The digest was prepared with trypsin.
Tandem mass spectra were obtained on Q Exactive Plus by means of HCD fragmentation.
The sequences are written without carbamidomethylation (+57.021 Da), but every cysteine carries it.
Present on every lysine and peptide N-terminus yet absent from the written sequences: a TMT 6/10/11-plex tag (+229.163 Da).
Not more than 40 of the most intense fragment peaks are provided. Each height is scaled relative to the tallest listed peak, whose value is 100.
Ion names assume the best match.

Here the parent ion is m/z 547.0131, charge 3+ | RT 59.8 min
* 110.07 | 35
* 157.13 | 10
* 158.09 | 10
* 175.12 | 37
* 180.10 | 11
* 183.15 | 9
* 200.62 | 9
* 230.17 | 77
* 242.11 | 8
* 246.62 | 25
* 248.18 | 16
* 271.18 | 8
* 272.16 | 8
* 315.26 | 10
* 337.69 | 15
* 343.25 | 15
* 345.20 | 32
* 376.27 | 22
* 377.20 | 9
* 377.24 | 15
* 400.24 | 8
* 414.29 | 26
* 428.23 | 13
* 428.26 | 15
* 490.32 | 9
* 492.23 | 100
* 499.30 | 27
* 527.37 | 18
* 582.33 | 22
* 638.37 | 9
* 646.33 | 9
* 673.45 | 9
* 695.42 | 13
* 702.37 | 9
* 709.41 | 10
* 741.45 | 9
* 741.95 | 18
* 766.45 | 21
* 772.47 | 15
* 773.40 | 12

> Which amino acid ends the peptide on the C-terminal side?
Lysine, written K.

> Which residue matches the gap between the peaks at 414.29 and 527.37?
Between the peaks lies a gap of 113.08, matching leucine or isoleucine (L/I), for which the residue mass is 113.08.

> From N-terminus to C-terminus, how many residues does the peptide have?
Number of residues: 11.

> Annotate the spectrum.
y1+ +K (376.27), y5+ (772.47), b1+ +L (343.25), b2+ +A (414.29), b3+ +L (527.37), y7-H2O++ (499.30), a1+ (315.26), cleaved tag (230.17)

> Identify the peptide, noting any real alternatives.
LALPSRPGLEK (99%)

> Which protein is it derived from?
Uncharacterized protein C19orf47 homolog (2310022A10Rik, G5E8E3), residues 323 to 333.